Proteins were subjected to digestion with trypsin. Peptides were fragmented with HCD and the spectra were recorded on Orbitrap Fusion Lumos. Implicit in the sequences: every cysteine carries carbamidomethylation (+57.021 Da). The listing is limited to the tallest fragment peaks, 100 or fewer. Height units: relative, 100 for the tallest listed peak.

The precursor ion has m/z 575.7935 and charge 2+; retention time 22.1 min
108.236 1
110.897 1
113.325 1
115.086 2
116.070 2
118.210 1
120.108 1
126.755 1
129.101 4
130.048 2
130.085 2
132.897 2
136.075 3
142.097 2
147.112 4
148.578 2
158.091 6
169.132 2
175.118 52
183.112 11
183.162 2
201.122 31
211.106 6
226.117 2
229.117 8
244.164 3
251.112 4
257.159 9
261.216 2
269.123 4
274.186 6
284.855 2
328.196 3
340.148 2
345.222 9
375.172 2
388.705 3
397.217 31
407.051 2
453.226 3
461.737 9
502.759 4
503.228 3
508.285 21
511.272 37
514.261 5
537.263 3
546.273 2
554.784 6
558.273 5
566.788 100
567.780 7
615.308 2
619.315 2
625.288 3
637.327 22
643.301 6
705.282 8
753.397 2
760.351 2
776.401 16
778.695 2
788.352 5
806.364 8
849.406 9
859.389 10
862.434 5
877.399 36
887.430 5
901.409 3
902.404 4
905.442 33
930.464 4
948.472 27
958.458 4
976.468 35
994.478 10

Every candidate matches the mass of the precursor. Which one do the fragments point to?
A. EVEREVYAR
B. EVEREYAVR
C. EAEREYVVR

Option B. The b and y ions that match come to 12 for A, 14 for B and 5 for C.

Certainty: high
What each peak is: 136.075 = imm. Y; 158.091 = y1-NH3; 175.118 = y1; 201.122 = a2; 211.106 = b2-H2O; 229.117 = b2; 257.159 = y2-NH3; 274.186 = y2; 328.196 = y3-NH3; 340.148 = b3-H2O; 345.222 = y3; 388.705 = y6-NH3^2+; 397.217 = y6^2+; 453.226 = y7-NH3^2+; 461.737 = y7^2+; 502.759 = y8-NH3^2+; 508.285 = y4; 511.272 = y8^2+; 514.261 = b4; 566.788 = parent-H2O^2+; 615.308 = a5; 619.315 = y5-H2O; 625.288 = b5-H2O; 637.327 = y5; 643.301 = b5; 776.401 = y6-NH3; 788.352 = b6-H2O; 806.364 = b6; 849.406 = a7; 859.389 = b7-H2O; 877.399 = b7; 905.442 = y7-NH3; 948.472 = a8; 958.458 = b8-H2O; 976.468 = b8